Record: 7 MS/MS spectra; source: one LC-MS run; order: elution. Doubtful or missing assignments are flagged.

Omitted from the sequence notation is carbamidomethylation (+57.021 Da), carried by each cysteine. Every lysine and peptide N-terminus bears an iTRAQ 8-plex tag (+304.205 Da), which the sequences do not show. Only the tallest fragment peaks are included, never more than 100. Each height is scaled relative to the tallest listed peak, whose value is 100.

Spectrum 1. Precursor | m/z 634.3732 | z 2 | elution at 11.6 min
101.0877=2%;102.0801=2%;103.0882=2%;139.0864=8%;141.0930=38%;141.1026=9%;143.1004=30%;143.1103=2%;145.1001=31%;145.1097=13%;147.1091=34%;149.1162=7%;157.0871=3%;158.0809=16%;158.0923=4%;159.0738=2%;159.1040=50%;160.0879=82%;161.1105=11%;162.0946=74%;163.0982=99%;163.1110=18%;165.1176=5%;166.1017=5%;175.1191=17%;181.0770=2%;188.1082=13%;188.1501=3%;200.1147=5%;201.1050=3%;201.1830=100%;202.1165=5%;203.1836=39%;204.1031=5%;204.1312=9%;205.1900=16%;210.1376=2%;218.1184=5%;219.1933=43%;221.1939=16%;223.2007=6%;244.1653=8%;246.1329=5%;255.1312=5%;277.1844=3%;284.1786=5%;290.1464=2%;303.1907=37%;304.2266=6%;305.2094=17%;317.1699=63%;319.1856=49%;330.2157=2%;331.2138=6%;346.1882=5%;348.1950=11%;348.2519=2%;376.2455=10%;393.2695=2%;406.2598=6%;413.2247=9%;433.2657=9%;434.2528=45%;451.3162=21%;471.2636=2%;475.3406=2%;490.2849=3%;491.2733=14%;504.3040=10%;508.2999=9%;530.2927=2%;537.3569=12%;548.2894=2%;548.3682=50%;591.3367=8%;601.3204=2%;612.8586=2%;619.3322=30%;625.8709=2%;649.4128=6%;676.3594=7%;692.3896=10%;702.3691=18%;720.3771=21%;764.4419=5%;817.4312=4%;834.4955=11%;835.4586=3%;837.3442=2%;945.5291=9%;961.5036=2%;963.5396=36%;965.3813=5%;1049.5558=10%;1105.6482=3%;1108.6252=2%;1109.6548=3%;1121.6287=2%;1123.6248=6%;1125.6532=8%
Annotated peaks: 451.3162: y1 +K | 548.3682: y2 +P | 764.4419: y4 +SE | 376.2455: b1 +A | 433.2657: b2 +G | 504.3040: b3 +A | 591.3367: b4 +S | 720.3771: b5 +E | 817.4312: b6 +P | 702.3691: b5-H2O | 348.2519: a1 | 305.2094: intact tag
Ranked matches:
1. AGASEPK	75%

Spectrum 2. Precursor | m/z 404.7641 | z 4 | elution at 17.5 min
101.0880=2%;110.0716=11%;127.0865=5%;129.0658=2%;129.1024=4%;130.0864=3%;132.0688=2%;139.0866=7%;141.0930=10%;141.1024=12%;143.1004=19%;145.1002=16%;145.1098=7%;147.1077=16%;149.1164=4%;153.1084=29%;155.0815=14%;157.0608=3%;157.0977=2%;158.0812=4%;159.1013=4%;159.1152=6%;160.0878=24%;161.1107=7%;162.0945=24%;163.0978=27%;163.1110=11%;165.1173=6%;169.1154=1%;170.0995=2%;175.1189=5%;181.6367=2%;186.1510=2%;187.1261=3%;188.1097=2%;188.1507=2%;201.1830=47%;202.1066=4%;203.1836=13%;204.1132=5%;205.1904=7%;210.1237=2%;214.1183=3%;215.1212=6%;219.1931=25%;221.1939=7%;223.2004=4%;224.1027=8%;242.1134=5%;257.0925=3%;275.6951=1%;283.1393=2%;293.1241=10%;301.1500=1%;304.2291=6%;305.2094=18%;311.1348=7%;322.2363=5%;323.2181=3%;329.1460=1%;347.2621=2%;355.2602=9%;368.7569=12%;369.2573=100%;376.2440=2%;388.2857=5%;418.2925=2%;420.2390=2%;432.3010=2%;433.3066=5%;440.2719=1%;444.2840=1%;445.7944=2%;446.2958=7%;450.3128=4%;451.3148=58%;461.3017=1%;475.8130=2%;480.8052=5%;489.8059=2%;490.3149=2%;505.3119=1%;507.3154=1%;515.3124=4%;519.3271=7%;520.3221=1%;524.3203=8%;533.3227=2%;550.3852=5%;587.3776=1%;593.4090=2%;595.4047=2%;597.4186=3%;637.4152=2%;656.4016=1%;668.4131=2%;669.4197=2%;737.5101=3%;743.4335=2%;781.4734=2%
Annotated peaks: 451.3148: y1 +K | 550.3852: y2 +V | 275.6951: y2²⁺ | 637.4152: y3 +S | 781.4734: y5 +GS | 737.5101: b1 +K | 369.2573: b1²⁺ | 446.2958: b3²⁺ +PG | 489.8059: b4²⁺ +S | 533.3227: b5²⁺ +S | 433.3066: y1-H2O | 480.8052: b4-H2O²⁺ | 524.3203: b5-H2O²⁺ | 224.1027: internal-PGS-H2O | 242.1134: internal-PGS | 329.1460: internal-PGSS | 305.2094: intact tag
Ranked matches:
1. KPGSSVK as its M+1 isotope	99%

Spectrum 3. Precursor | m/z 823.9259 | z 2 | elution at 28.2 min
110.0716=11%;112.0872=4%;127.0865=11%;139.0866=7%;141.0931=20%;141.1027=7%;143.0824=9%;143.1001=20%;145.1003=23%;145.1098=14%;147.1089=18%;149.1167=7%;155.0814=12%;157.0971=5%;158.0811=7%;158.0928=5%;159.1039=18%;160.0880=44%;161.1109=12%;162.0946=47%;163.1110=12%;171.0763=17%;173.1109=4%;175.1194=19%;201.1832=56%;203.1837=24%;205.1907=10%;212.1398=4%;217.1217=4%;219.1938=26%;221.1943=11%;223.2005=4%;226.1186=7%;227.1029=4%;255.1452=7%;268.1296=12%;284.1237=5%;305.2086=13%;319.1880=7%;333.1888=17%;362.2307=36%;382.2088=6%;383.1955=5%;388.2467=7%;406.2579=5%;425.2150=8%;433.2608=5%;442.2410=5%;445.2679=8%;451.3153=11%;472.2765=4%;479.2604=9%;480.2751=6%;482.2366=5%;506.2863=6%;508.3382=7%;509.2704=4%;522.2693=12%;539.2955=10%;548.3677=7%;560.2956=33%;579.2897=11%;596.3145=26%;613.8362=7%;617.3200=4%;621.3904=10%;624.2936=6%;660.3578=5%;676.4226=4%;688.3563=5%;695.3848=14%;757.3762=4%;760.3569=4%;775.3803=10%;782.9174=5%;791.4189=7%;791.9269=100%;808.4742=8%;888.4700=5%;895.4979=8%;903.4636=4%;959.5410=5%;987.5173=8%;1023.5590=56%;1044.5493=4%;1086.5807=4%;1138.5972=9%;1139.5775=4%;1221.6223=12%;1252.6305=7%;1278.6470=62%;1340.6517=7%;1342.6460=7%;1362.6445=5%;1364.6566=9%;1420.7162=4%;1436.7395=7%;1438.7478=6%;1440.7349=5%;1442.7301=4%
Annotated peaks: 175.1194: y1 +R | 442.2410: y4 +P(ox)GP | 539.2955: y5 +P | 596.3145: y6 +G | 695.3848: y7 +V | 808.4742: y8 +I | 895.4979: y9 +S | 1023.5590: y11 +GA | 1138.5972: y12 +D | 362.2307: b1 +G | 509.2704: b2 +M(ox) | 624.2936: b3 +D | 158.0928: y1-NH3 | 255.1452: y2-NH3 | 425.2150: y4-NH3 | 522.2693: y5-NH3 | 579.2897: y6-NH3 | 1221.6223: y13-CH4SO | 560.2956: b3-CH4SO | 617.3200: b4-CH4SO | 688.3563: b5-CH4SO | 888.4700: b7-CH4SO | 791.9269: p-CH4SO²⁺ | 112.0872: Imm-R-NH3
Ranked matches:
1. GM(ox)DGASIVGPP(ox)GPR	75%

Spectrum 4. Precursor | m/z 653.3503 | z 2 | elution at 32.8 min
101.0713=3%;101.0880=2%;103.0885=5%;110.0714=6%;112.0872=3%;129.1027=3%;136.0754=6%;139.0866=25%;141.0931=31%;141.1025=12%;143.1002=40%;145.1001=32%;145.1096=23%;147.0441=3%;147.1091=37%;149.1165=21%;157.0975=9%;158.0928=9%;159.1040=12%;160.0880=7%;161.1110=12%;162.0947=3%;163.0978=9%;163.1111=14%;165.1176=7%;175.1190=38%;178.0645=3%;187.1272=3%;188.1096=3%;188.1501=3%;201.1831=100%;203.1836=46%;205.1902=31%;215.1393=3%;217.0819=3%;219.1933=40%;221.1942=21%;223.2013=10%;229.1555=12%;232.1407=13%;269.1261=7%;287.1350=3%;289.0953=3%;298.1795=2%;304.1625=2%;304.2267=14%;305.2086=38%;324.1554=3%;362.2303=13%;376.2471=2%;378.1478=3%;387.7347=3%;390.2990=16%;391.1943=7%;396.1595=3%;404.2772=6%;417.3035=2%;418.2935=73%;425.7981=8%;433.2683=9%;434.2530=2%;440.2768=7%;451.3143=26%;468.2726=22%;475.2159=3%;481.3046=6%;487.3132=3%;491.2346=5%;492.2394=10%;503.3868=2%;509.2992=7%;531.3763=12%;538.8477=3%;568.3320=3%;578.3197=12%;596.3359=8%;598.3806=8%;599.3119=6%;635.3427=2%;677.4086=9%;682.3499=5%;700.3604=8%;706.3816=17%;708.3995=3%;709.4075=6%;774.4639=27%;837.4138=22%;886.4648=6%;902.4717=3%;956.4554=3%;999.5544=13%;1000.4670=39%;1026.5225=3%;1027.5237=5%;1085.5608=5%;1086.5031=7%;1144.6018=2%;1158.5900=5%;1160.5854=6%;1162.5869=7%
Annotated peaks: 175.1190: y1 +R | 304.1625: y2 +E | 391.1943: y3 +S | 492.2394: y4 +T | 706.3816: y6 +TI | 837.4138: y7 +M | 468.2726: b1 +Y | 599.3119: b2 +M | 700.3604: b3 +T | 158.0928: y1-NH3 | 287.1350: y2-NH3 | 475.2159: y4-NH3 | 682.3499: b3-H2O | 440.2768: a1 | 112.0872: Imm-R-NH3 | 136.0754: Imm-Y
Ranked matches:
1. YMTITSER as its M+1 isotope	90%

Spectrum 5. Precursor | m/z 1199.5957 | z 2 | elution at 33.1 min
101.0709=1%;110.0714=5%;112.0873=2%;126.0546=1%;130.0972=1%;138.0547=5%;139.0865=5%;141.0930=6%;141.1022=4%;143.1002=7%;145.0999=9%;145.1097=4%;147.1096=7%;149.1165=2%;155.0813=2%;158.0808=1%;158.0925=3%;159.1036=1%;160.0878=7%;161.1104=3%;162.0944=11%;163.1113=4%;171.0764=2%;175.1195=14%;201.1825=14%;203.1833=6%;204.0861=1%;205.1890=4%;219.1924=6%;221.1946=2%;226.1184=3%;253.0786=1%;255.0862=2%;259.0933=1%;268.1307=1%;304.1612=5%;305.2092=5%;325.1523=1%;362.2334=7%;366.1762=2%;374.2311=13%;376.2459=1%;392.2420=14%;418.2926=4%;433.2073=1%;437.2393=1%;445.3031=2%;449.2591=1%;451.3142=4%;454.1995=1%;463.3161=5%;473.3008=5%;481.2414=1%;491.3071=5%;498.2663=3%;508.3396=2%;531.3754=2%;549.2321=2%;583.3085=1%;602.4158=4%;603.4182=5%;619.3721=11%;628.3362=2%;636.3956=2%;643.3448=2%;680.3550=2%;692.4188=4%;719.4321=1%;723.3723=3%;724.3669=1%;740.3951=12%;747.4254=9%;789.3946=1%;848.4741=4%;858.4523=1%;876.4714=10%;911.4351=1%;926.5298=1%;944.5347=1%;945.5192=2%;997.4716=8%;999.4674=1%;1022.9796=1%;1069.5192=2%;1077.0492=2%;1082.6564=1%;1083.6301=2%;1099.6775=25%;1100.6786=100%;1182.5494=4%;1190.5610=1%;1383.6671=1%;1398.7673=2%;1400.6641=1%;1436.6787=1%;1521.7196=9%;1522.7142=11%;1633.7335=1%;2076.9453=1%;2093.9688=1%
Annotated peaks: 175.1195: y1 +R | 304.1612: y2 +E | 433.2073: y3 +E | 643.3448: y5 +PL | 740.3951: y6 +P | 997.4716: y8 +PC | 1182.5494: y11 +GGA | 1521.7196: y14 +PQN | 392.2420: b1 +S | 491.3071: b2 +V | 619.3721: b3 +Q | 747.4254: b4 +Q | 876.4714: b5 +E | 158.0925: y1-NH3 | 723.3723: y6-NH3 | 1633.7335: y15-NH3 | 473.3008: b2-H2O | 858.4523: b5-H2O | 1383.6671: b11-NH3 | 463.3161: a2 | 719.4321: a4 | 848.4741: a5 | 1190.5610: p-NH3²⁺ | 226.1184: internal-GAP | 437.2393: internal-PPLE | 101.0709: Imm-Q | 112.0873: Imm-R-NH3 | 1522.7142: y14 13C
Ranked matches:
1. SVQQEPQNGGAPCPPLEER as its M+1 isotope	95%
2. SVQQEPQN(deam)GGAPCPPLEER	5%
Either deamidation, or the instrument picked a heavier isotope.

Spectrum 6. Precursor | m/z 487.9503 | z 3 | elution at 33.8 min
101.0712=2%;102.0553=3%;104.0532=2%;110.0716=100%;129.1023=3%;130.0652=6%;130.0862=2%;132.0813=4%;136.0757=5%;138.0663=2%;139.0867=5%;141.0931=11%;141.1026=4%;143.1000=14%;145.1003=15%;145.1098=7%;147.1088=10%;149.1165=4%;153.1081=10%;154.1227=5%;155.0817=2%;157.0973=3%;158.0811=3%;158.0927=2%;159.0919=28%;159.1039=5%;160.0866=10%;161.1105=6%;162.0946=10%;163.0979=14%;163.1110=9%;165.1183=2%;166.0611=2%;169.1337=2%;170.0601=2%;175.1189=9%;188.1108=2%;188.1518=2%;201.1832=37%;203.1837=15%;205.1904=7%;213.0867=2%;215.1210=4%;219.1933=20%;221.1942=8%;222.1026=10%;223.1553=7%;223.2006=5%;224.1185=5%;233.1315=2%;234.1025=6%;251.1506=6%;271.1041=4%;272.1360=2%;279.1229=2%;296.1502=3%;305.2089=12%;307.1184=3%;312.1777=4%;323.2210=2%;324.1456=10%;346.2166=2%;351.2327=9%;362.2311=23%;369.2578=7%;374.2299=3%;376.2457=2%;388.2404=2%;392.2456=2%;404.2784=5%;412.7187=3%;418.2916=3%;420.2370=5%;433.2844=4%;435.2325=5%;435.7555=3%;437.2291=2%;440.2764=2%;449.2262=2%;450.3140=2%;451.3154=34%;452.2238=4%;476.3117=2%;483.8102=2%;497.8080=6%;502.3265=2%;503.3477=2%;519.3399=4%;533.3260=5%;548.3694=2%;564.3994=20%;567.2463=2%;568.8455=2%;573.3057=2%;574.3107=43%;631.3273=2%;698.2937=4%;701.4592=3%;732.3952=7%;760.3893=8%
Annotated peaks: 451.3154: y1 +K | 564.3994: y2 +L | 701.4592: y3 +H | 351.2327: y3²⁺ | 362.2311: b1 +G | 574.3107: b3 +PD | 760.3893: b4 +W | 449.2262: b5²⁺ +H | 435.7555: y4-NH3²⁺ | 732.3952: a4 | 437.2291: internal-WHL | 110.0716: Imm-H | 159.0919: Imm-W | 305.2089: intact tag
Ranked matches:
1. GPDWHLK as its M+1 isotope	90%

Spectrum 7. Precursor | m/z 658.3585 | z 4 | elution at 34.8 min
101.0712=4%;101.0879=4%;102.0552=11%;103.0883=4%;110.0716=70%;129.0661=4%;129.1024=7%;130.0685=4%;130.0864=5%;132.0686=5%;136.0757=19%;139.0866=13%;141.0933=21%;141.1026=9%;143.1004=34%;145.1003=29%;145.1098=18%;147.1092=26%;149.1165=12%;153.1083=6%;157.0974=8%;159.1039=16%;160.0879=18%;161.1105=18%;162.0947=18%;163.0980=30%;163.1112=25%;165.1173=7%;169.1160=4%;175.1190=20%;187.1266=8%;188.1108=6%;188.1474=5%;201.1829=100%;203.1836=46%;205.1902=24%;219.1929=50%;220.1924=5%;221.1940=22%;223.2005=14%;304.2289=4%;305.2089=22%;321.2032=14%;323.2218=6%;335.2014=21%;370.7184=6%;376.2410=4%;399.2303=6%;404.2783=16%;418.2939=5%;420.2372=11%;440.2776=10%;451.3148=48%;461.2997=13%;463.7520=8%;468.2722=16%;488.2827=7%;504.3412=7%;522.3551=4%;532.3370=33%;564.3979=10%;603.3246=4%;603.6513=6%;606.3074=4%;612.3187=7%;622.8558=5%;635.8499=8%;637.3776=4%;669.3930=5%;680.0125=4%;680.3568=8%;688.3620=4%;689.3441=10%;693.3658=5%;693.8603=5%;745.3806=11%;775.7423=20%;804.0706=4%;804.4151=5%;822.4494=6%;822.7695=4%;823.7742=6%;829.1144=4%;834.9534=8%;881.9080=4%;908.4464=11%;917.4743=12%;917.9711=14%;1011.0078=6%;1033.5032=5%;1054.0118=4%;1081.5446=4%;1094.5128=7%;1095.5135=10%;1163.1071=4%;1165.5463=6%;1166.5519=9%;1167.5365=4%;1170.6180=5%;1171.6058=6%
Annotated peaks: 451.3148: y1 +K | 564.3979: y2 +I | 635.8499: y7²⁺ | 693.3658: y8²⁺ +D | 468.2722: b1 +Y | 622.8558: b5²⁺ | 680.3568: b6²⁺ +D | 603.3246: b9³⁺ +RYE | 1033.5032: b11²⁺ +EE | 689.3441: b11³⁺ | 1081.5446: b12-NH3²⁺ | 440.2776: a1 | 101.0712: Imm-Q | 102.0552: Imm-E | 136.0757: Imm-Y | 305.2089: intact tag
Ranked matches:
1. YSQKEDRYEEEIK as its M+1 isotope	50%

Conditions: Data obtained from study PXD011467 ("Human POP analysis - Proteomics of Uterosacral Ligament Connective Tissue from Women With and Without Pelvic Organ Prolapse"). The specimen is from Homo sapiens. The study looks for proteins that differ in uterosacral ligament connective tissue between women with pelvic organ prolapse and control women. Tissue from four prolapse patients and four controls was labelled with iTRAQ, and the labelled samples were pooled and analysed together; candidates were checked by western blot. Sample details: material: uterosacral ligament connective tissue. The proteins had been digested by trypsin. The instrument was Q Exactive.